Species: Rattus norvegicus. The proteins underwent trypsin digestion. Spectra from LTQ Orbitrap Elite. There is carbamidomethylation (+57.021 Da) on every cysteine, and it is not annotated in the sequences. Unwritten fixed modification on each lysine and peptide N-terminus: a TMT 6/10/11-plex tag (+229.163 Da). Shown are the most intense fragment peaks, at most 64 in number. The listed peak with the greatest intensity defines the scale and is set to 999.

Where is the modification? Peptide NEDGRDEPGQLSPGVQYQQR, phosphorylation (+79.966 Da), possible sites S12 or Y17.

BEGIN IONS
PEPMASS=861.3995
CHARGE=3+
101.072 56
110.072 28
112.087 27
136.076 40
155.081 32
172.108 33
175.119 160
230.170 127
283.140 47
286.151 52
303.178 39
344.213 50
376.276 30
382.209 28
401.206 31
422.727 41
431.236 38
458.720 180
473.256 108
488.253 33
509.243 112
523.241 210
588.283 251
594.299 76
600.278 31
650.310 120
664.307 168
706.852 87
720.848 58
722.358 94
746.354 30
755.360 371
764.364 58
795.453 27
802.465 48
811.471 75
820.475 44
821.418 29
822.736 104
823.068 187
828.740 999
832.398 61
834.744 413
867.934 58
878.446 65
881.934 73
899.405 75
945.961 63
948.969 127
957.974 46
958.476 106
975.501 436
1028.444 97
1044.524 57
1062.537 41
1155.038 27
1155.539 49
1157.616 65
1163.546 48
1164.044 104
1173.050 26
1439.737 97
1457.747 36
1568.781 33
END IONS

Site assignment: S12 (NEDGRDEPGQLS(ph)PGVQYQQR). y4 at 594.299, y5 at 722.358 and y8 at 975.501: consistent with S12, not with Y17.

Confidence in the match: confident
Interpreted peaks:
imm(Q): 101.07
imm(R-NH3): 112.09
imm(Y): 136.08
internal PG: 155.08
y1: 175.12
cleaved tag: 230.17
internal PGQ: 283.14
y2-NH3: 286.15
y2: 303.18
b1: 344.21
internal PGVQ: 382.21
b5++: 401.21
y3: 431.24
b6++: 458.72
b2: 473.26
y8++: 488.25
b7++: 523.24
b3: 588.28
y4: 594.30
b9++: 600.28
b10++: 664.31
b11++: 720.85
y5: 722.36
b12-H3PO4++: 755.36
y6: 821.42
precursor-H3PO4+++: 828.74
b14-H3PO4++: 832.40
y7: 878.45
b15-H3PO4++: 881.93
b6-NH3: 899.41
b16-H3PO4++: 945.96
y17-H3PO4++: 948.97
y8-NH3: 958.48
y8: 975.50
b7-NH3: 1028.44
y9-H3PO4: 1044.52
y10-H3PO4: 1157.62
y13-H3PO4: 1439.74
y14-H3PO4: 1568.78